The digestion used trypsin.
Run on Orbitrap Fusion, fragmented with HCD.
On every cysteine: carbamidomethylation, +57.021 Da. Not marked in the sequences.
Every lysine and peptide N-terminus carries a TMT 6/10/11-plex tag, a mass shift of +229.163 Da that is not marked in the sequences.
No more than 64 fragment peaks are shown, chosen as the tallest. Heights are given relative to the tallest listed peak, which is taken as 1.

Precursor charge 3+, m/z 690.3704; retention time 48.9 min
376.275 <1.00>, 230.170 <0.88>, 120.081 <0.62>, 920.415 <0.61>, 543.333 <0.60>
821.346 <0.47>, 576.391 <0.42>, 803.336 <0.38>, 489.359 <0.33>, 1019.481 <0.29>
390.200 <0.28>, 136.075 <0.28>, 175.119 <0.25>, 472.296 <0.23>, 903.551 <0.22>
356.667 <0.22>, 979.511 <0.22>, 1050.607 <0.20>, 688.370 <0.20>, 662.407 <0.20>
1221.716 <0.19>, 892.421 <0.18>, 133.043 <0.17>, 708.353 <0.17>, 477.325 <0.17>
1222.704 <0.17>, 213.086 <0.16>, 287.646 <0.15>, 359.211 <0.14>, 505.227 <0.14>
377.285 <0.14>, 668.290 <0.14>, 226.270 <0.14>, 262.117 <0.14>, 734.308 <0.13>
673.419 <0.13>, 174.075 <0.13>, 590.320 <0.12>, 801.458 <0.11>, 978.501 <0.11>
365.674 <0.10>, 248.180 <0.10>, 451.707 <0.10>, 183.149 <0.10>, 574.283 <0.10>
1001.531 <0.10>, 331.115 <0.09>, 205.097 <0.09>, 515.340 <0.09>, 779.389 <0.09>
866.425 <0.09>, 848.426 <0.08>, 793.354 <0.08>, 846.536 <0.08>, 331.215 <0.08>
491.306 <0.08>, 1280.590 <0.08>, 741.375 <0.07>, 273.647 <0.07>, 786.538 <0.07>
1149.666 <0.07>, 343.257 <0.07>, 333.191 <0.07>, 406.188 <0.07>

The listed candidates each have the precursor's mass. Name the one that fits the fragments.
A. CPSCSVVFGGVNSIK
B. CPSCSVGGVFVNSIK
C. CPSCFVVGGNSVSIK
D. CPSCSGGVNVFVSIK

A
The counts of b and y ions that match are 12 for A, 10 for B, 6 for C and 7 for D.

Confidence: almost certain, 99%
Fragment ions: y1 at 376.275, whole tag at 230.170, immonium F at 120.081, b6 at 920.415, b5 at 821.346, y3 at 576.391, b5-18 at 803.336, y2 at 489.359, b7 at 1019.481, b1 at 390.200, y7 at 903.551, y8 at 1050.607, a6 at 892.421, immonium C(cam) at 133.043, int(FGG) at 262.117, b4 at 734.308, b3 at 574.283, int(FG) at 205.097, a5 at 793.354, b10 at 1280.590